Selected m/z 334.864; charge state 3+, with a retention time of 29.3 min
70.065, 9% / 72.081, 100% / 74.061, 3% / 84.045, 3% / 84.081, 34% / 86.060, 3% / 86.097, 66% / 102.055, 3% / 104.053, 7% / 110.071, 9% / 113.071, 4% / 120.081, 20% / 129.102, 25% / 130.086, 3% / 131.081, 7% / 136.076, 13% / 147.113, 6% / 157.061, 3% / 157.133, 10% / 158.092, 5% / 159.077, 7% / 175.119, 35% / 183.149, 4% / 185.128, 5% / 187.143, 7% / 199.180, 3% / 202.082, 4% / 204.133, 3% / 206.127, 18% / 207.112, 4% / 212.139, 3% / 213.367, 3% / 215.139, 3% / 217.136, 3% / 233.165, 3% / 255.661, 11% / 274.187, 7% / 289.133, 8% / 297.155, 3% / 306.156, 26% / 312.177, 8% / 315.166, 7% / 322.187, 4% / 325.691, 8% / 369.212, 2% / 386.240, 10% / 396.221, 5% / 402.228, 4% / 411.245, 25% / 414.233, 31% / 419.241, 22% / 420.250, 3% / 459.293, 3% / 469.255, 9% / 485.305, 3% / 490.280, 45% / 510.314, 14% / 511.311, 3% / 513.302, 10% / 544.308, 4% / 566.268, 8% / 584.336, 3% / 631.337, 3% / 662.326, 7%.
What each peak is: 175.12 -> y1 +R, 306.16 -> y2 +M, 419.24 -> y3 +L, 490.28 -> y4 +A, 315.17 -> b3 +KGE, 414.23 -> b4 +V, 513.30 -> b5 +V, 584.34 -> b6 +A, 158.09 -> y1-NH3, 289.13 -> y2-NH3, 297.16 -> b3-H2O, 396.22 -> b4-H2O, 386.24 -> a4, 485.31 -> a5, 157.13 -> int. AL-CO, 185.13 -> int. AL, 72.08 -> imm V, 84.05 -> imm E-H2O, 84.08 -> imm K-NH3, 86.10 -> imm L/I, 102.06 -> imm E, 104.05 -> imm M
Assignment: KGEVVALMR (confidence 99%)
Mods: none; Chemical formula: C43H79N13O12S; Calculated monoisotopic mass: 1001.5692 Da; Share of listed intensity explained: 60%; Cleavages seen: 6 of 8; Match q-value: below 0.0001; Order taken from the database: K1-E3

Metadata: Sample organism: Maribacter sp. MAR_2009_72. Recorded for this sample: strain: MAR_2009_72 (DSM 29384); material: cells; medium: HaHa_100V with 0.3 g/L casamino acids; treatment: galactose; dose: 2 g/L; time: harvest at OD600 0.25. The digestion used trypsin. The instrument in this experiment was Q Exactive HF; ions were fragmented by HCD.